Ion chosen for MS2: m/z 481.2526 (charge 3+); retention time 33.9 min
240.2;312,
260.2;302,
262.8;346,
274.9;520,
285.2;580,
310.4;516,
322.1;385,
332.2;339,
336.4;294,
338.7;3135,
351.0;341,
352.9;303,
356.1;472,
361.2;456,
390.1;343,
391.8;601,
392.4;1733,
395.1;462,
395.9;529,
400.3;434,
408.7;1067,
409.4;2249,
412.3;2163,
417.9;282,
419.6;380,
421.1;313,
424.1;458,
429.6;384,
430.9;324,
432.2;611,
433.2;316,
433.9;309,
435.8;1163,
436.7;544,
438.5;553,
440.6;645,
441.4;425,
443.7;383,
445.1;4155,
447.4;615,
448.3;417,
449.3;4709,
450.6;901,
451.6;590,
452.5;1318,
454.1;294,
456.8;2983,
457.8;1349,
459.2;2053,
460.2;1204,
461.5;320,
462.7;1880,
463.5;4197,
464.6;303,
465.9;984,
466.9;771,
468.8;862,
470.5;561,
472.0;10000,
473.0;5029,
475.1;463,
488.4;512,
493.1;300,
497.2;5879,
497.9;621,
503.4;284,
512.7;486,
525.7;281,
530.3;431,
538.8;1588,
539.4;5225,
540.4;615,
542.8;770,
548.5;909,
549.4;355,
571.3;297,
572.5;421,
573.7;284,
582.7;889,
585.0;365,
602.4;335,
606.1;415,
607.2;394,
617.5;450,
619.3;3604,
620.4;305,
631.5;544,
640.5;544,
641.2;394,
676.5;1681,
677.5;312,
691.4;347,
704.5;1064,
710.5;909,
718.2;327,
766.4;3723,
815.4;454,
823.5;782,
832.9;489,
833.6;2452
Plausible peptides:
  R(+6.02)GNDVAFHFNPR(+6.02)	0.99
Theoretical neutral mass: 1440.7413 Da; Precursor mass error: -3.7 ppm; Bonds covered: 6 of 11; Protein match: Galectin-3 (Lgals3, P16110); Organism: Mus musculus; Measured neutral mass: 1440.736 Da
Ion assignments:
| m/z | ion |
|---|---|
| 392.4 | y(3) +NPR(+6.02) |
| 539.4 | y(4) +F |
| 676.5 | y(5) +H |
| 338.7 | y(5) 2+ |
| 823.5 | y(6) +F |
| 412.3 | y(6) 2+ |
| 497.2 | y(8) 2+ +VA |
| 408.7 | y(10) 3+ +ND |
| 449.3 | b(4) |
| 619.3 | b(6) +VA |
| 766.4 | b(7) +F |
| 452.5 | b(8) 2+ +H |
| 540.4 | y(4) iso1 |
| 620.4 | b(6) iso1 |
| 677.5 | y(5) iso1 |

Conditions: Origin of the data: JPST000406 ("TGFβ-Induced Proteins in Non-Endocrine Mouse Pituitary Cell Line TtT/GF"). The sample was sourced from Mus musculus. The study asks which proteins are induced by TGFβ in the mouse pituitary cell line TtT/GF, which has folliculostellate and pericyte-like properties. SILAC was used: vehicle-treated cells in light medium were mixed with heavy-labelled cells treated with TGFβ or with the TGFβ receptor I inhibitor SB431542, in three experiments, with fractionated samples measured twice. Recorded for this sample: strain: TtT/GF; material: cultured cells; silac mix: vehicle (light) and TGFβ (heavy); fraction: fraction 21. Proteins were digested with trypsin. Instrument for these spectra: LTQ Orbitrap. Fragments were measured at unit resolution, so match them within 0.5 m/z.